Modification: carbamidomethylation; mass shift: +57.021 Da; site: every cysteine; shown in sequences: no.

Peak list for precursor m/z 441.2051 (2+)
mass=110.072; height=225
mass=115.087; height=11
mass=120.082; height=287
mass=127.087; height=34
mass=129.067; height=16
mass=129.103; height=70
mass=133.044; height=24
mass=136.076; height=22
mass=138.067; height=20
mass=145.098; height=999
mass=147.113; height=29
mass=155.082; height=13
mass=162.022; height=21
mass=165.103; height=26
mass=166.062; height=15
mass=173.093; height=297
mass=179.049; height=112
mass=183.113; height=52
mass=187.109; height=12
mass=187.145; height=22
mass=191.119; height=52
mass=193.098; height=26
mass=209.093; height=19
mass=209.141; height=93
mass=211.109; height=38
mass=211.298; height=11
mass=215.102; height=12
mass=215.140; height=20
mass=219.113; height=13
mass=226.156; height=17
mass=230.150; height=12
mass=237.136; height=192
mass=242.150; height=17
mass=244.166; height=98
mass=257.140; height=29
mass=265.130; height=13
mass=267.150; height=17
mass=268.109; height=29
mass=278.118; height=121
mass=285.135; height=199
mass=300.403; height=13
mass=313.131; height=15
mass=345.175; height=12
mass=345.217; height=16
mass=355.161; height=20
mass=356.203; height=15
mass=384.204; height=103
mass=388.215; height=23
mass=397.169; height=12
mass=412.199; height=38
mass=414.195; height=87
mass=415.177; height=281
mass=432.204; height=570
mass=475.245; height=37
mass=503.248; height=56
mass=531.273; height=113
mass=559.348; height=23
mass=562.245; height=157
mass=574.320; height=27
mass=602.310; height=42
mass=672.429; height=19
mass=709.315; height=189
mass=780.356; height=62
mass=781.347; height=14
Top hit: TAFFHVC
Confidence: firm, 99%
Chemical formula: C41H56N10O10S; Calculated mass: 880.3902 Da; Error: +6.2 ppm; Explained intensity: 79%; Bond coverage: 6 of 6; Source protein: Cyclic GMP-AMP synthase (CGAS, Q8N884); Protein positions: 440-446; Measured neutral mass: 880.396 Da; Stretches of unproven order: none
Marked peaks: [(110.072, "H immonium"), (120.082, "F immonium"), (133.044, "C(cam) immonium"), (145.098, "a2+"), (155.082, "b2-H2O+"), (173.093, "b2+"), (179.049, "y1+"), (191.119, "internal AF-CO"), (209.141, "internal HV-CO"), (219.113, "internal AF"), (237.136, "internal HV"), (257.140, "internal FH-CO"), (278.118, "y2+"), (285.135, "internal FH"), (355.161, "y5++"), (384.204, "internal FHV"), (397.169, "y3-H2O+"), (415.177, "y3+"), (432.204, "internal FFH"), (531.273, "internal FFHV"), (562.245, "y4+"), (709.315, "y5+"), (780.356, "y6+")]

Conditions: Material from Homo sapiens was analysed. The proteins underwent trypsin digestion. Spectra from Q Exactive, fragmentation method HCD.